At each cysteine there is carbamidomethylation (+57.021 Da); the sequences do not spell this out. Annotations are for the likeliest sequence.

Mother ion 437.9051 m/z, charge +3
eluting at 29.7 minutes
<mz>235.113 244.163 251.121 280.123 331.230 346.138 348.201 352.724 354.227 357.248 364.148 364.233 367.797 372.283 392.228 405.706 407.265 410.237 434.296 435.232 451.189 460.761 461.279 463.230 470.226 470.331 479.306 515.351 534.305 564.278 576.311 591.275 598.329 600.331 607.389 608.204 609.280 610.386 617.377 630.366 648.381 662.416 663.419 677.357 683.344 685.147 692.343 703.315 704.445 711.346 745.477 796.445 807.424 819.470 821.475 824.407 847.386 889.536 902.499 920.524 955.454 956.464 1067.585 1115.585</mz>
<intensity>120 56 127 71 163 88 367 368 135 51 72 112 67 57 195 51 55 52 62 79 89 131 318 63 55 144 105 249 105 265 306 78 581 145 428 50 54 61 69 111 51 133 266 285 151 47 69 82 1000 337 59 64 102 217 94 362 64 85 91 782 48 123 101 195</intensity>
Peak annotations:
244.16 → y_2
346.14 → internal-FTD-H2O
348.20 → internal-PHL
352.72 → y_6++
357.25 → y_3
364.15 → internal-FTD
364.23 → internal-HLL
410.24 → y_7++
451.19 → internal-TDPH
460.76 → y_8++
463.23 → internal-DPHL
470.33 → y_4
607.39 → y_5
704.45 → y_6
819.47 → y_7
902.50 → y_8-H2O
920.52 → y_8
955.45 → b_8
1067.59 → y_9
Interpretation: IMFTDPHLLPK
P(correct): 99%
Monoisotopic mass: 1310.7057 Da | Mass error: -9.3 ppm | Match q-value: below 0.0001 | Organism: Periconia digitata | Observed mass: 1310.693 Da

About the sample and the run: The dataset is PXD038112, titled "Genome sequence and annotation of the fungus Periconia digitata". Species sampled: Periconia digitata. Recorded for this sample: strain: Y3 (CNCM I-4278); material: mycelium. Peptides were produced with trypsin as the protease. Data acquired on timsTOF Pro.